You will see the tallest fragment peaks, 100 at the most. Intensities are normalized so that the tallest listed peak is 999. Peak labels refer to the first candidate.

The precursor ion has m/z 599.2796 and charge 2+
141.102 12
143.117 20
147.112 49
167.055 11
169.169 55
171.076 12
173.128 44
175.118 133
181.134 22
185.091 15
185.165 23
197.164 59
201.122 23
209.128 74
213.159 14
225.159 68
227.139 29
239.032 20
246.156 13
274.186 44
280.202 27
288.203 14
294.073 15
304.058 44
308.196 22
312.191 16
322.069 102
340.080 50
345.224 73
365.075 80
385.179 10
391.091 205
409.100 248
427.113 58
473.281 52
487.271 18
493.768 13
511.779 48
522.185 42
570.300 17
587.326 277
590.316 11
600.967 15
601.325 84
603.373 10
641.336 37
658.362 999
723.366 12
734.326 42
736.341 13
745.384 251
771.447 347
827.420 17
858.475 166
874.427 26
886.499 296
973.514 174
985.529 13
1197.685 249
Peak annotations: 173.13 -> int. SI-CO, 175.12 -> y1, 201.12 -> int. SI, 239.03 -> b2, 274.19 -> y2, 322.07 -> b3-H2O, 340.08 -> b3, 345.22 -> y3, 385.18 -> int. ANQA, 409.10 -> b4-H2O, 427.11 -> b4, 473.28 -> y4, 522.19 -> b5-H2O, 570.30 -> y5-NH3, 587.33 -> y5, 641.34 -> y6-NH3, 658.36 -> y6, 771.45 -> y7, 858.48 -> y8
Likeliest peptide: C[Trioxidation]STSIANQAVR (prob. 0.85); alternatively another sequence or form (prob. 0.15)
Modifications: trioxidation on C1 | Elemental formula: C45H80N16O20S | Monoisotopic mass: 1196.5456 Da | Error: -0.8 ppm | Explained intensity: 56% | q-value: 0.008 | Protein: PDZ and LIM domain protein 2 (PDLIM2, Q96JY6) | Position in protein: 289-299 | Taxon: Homo sapiens | Precursor neutral mass: 1196.545 Da | Order taken from the database: C1-S2

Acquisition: The sample under study is from Homo sapiens. Sample conditions: material: kidney glomeruli (laser-microdissected, FFPE biopsy); clinical group: control (time zero kidney transplant). The peptides come from proteins digested with trypsin. MS instrument: Q Exactive.